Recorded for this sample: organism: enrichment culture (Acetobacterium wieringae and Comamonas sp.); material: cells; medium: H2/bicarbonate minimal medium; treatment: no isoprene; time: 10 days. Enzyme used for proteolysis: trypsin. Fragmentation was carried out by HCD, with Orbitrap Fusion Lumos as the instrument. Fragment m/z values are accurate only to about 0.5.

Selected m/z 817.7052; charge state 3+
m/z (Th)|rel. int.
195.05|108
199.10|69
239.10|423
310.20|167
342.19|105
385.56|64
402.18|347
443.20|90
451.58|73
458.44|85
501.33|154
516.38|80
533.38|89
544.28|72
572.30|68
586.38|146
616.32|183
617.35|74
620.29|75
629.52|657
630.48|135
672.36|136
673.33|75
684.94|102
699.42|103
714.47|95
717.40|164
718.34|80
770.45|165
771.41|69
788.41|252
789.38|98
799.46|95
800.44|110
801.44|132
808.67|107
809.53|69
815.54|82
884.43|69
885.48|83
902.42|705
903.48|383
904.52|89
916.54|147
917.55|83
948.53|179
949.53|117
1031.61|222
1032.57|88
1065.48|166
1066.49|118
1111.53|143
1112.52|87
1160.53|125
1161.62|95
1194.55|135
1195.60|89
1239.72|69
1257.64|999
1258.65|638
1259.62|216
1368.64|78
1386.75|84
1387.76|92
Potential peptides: {"THYVDTANYEPEDTTKFEYK": "99%"}
Chemical formula: C110H155N25O39; Theoretical neutral mass: 2450.0914 Da; Mass error: +1.0 ppm; Share of listed intensity explained: 76%; Backbone bonds with an ion: 16 of 19; Measured neutral mass: 2450.094 Da; Order not fixed by the main ion series: T1-H2, F17-E18, Y19-K20
Ion assignments: b2 = 239.10, y2 = 310.20, b3 = 402.18, b4 = 501.33, y8^2 = 516.38, b9^2 = 533.38, y4 = 586.38, b5 = 616.32, b5 iso1 = 617.35, y10-H2O^2 = 620.29, y10^2 = 629.52, y11-H2O^2 = 684.94, b6-H2O = 699.42, y5 = 714.47, b6 = 717.40, b6 iso1 = 718.34, b7-H2O = 770.45, b7-H2O iso1 = 771.41, b7 = 788.41, b7 iso1 = 789.38, y6 = 815.54, b8-H2O = 884.43, b8-NH3 = 885.48, b8 = 902.42, b8 iso1 = 903.48, y7 = 916.54, y7 iso1 = 917.55, y8 = 1031.61, y8 iso1 = 1032.57, b9 = 1065.48, b9 iso1 = 1066.49, y9 = 1160.53, y9 iso1 = 1161.62, b10 = 1194.55, b10 iso1 = 1195.60, y10-H2O = 1239.72, y10 = 1257.64, y10 iso1 = 1258.65, y11-H2O = 1368.64, y11 = 1386.75